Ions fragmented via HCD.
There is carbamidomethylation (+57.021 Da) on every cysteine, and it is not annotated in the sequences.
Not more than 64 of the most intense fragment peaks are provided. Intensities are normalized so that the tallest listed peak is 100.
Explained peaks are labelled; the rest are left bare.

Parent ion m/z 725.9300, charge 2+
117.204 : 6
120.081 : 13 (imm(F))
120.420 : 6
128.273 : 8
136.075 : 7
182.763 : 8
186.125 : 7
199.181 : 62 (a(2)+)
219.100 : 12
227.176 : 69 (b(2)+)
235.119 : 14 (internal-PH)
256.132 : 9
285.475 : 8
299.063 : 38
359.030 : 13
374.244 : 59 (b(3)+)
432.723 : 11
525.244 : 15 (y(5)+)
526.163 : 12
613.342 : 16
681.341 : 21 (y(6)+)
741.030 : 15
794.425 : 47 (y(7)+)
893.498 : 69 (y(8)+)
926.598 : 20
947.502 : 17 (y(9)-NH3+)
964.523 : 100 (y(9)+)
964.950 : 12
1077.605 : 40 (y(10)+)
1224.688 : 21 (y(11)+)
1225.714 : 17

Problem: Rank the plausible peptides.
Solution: LLFLAVLRPHTGN
Match confidence: near certain, 99%

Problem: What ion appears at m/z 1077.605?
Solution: m/z 1077.605 is due to y(10)+, that is, the last 10 residues (LAVLRPHTGN), charge 1+.

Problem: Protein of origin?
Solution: Glycosyltransferase 1 domain-containing protein 1 (GLT1D1, Q96MS3), residues 3 to 15.

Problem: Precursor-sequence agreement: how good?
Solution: The computed m/z is 725.9301; the error is therefore -0.1 ppm.